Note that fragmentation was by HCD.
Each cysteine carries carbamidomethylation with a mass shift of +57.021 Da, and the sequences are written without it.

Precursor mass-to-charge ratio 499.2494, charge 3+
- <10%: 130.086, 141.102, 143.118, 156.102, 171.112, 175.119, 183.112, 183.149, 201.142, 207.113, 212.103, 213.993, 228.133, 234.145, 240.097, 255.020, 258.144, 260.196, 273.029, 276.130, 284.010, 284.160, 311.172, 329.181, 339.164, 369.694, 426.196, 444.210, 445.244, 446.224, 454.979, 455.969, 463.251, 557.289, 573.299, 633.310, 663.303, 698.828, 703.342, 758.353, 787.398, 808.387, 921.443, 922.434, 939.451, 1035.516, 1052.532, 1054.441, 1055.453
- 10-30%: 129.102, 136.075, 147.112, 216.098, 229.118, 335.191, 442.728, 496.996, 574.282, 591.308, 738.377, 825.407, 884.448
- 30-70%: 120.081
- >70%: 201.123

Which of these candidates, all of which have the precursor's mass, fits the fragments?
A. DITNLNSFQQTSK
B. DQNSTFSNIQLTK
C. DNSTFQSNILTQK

Option: A; peptide: DITNLNSFQQTSK. Totals of matched b and y ions: 13 for A, 1 for B and 1 for C.

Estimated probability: 0.99
Peak assignments: 147.112: y1, 234.145: y2, 335.191: y3, 463.251: y4, 591.308: y5, 738.377: y6, 369.694: y6²⁺, 825.407: y7, 939.451: y8, 1052.532: y9, 229.118: b2, 444.210: b4, 557.289: b5, 129.102: y1-H2O, 130.086: y1-NH3, 445.244: y4-H2O, 446.224: y4-NH3, 573.299: y5-H2O, 574.282: y5-NH3, 808.387: y7-NH3, 921.443: y8-H2O, 922.434: y8-NH3, 1035.516: y9-NH3, 426.196: b4-H2O, 201.123: a2, 216.098: int TN, 228.133: int NL, 311.172: int ITN-H2O, 329.181: int ITN, 120.081: imm F